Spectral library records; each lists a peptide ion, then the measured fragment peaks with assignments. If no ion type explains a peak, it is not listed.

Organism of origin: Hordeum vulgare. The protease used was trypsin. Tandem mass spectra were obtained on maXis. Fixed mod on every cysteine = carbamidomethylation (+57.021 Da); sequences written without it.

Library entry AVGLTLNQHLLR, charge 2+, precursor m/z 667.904
272.164 (Intensität 25) <internal-GLT>
288.204 (Intensität 63) <y2>
313.224 (Intensität 40) <a4>
341.224 (Intensität 30) <b4>
401.288 (Intensität 73) <y3>
424.255 (Intensität 69) <b5-H2O>
442.272 (Intensität 47) <b5>
497.795 (Intensität 16) <y8^2+>
537.343 (Intensität 100) <b6-H2O>
555.354 (Intensität 26) <b6>
763.430 (Intensität 17) <y6-NH3>
780.449 (Intensität 36) <y6>
893.534 (Intensität 53) <y7>
994.583 (Intensität 69) <y8>
Certainty: firm

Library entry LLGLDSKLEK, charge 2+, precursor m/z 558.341
276.154 (Intensität 10) <y2>
284.198 (Intensität 30) <b3>
371.232 (Intensität 8) <y3-H2O>
373.174 (Intensität 20) <internal-GLDS>
389.243 (Intensität 27) <y3>
444.247 (Intensität 19) <internal-LDSK>
604.371 (Intensität 40) <y5>
719.400 (Intensität 36) <y6>
832.482 (Intensität 9) <y7>
889.506 (Intensität 100) <y8>
1002.593 (Intensität 14) <y9>
Certainty: firm

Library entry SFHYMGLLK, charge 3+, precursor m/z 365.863
260.195 (Intensität 32) <y2>
302.152 (Intensität 25) <internal-MGL>
354.158 (Intensität 100) <b3-H2O>
372.168 (Intensität 71) <b3>
373.283 (Intensität 13) <y3>
430.305 (Intensität 60) <y4>
535.232 (Intensität 27) <b4>
724.403 (Intensität 12) <y6>
Certainty: firm

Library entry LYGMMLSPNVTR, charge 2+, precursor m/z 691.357
276.169 (Intensität 10) <y2>
277.156 (Intensität 26) <b2>
315.170 (Intensität 7) <internal-NVT>
320.112 (Intensität 18) <internal-GMM>
334.178 (Intensität 92) <b3>
352.134 (Intensität 16) <internal-YGM>
376.172 (Intensität 6) <internal-MML>
433.196 (Intensität 20) <internal-GMML>
465.219 (Intensität 12) <b4>
483.175 (Intensität 8) <internal-YGMM>
568.263 (Intensität 8) <a5>
586.335 (Intensität 62) <y5>
596.260 (Intensität 16) <b5>
673.366 (Intensität 100) <y6>
709.347 (Intensität 6) <b6>
786.453 (Intensität 61) <y7>
917.490 (Intensität 29) <y8>
1048.525 (Intensität 8) <y9>
1105.562 (Intensität 19) <y10>
Certainty: firm

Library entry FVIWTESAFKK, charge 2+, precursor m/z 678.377
272.178 (Intensität 46) <internal-IW-CO>
275.212 (Intensität 36) <y2>
276.172 (Intensität 29) <internal-FK>
300.172 (Intensität 56) <internal-IW>
360.232 (Intensität 73) <b3>
383.207 (Intensität 10) <internal-IWT-H2O>
389.166 (Intensität 12) <internal-TESA>
401.219 (Intensität 10) <internal-IWT>
422.279 (Intensität 28) <y3>
493.313 (Intensität 17) <y4>
546.310 (Intensität 22) <b4>
555.303 (Intensität 12) <y9^2+>
580.346 (Intensität 38) <y5>
647.362 (Intensität 6) <b5>
709.391 (Intensität 32) <y6>
776.409 (Intensität 10) <b6>
810.444 (Intensität 100) <y7>
979.508 (Intensität 6) <y8-NH3>
996.526 (Intensität 76) <y8>
1109.599 (Intensität 39) <y9>
Certainty: firm

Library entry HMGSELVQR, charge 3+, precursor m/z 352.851
269.107 (Intensität 40) <b2>
303.180 (Intensität 77) <y2>
395.155 (Intensität 28) <b4-H2O>
402.249 (Intensität 100) <y3>
515.331 (Intensität 38) <y4>
542.206 (Intensität 28) <b5>
713.391 (Intensität 16) <y6-H2O>
Certainty: firm